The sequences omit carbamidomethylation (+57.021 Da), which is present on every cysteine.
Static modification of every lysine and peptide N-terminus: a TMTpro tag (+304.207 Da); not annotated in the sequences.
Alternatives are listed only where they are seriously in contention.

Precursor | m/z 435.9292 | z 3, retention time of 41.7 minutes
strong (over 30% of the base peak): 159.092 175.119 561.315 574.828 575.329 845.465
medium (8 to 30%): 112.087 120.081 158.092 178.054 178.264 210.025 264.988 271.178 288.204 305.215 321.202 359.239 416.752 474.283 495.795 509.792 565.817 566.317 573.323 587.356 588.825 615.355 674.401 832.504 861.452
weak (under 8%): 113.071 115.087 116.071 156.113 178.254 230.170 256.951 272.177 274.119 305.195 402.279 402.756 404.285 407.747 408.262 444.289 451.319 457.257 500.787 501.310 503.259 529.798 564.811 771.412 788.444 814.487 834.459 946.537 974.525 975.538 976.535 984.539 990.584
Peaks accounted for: immonium R-17 112.09; y1-17 158.09; immonium W 159.09; y1 175.12; y2-17 271.18; internal-SW 274.12; y2 288.20; whole tag 305.22; b5-18^2 407.75; b5^2 416.75; y3-17 457.26; y3 474.28; b6-18^2 500.79; b2-17 501.31; b6^2 509.79; y4 561.32; b3-17 615.36; y5 674.40; y6-17 771.41; y6 788.44; b5-18 814.49; b5 832.50; y7 845.47
Likeliest peptide: RGNLSWLR (prob. 99%)
Chemical formula: C52[13C]7H97N17[15N]2O14
Calculated monoisotopic mass: 1304.7638 Da
Precursor mass error: +1.5 ppm
Share of listed intensity explained: 50%
Backbone bonds with an ion: 7 of 7
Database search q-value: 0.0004
Protein match: Osteoclast-stimulating factor 1 (Ostf1, Q62422)
Residues: 83-90
Protein's organism: Mus musculus
Measured neutral mass: 1304.766 Da

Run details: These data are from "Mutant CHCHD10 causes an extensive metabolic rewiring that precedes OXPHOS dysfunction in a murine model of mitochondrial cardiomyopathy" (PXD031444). The biological source of the sample is Mus musculus. Recorded for this sample: material: heart. Proteins were cut into peptides with trypsin. Setup: Orbitrap Fusion Lumos, HCD.